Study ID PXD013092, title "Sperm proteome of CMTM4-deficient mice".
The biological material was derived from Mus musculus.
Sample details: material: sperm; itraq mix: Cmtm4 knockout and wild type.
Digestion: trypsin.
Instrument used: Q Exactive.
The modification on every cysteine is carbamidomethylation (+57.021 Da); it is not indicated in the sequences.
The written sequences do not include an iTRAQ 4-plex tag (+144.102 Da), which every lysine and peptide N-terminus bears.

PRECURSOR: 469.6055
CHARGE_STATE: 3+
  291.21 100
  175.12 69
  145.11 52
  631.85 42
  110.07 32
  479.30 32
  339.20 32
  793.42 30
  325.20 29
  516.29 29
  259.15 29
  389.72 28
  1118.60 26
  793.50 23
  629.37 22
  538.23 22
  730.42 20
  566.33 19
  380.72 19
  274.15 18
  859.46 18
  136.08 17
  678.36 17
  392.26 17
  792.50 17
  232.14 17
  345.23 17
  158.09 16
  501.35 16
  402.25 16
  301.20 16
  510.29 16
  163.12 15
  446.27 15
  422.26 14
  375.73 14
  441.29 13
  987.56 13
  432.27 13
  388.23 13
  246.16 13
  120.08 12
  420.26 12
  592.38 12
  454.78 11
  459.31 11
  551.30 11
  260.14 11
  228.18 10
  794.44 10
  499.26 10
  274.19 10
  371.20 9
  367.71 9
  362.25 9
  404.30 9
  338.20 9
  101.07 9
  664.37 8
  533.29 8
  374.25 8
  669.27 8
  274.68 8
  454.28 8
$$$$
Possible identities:
1. MKETLQNVR	near certain
Modifications: only the fixed ones; Error: -0.6 ppm; Intensity explained: 34%; Cleavages seen: 8 of 8; Measured neutral mass: 1405.795 Da; Order not shown by the fragments: none
Assigned peaks:
101.07 → imm Q
145.11 → tag ion
158.09 → y1-17
175.12 → y1
274.19 → y2
274.68 → b2^2
339.20 → b3^2
371.20 → y3-17
380.72 → b4-18^2
388.23 → y3
389.72 → b4^2
446.27 → b5^2
499.26 → y4-17
510.29 → b6^2
516.29 → y4
566.33 → y8^2
629.37 → y5
730.42 → y6
859.46 → y7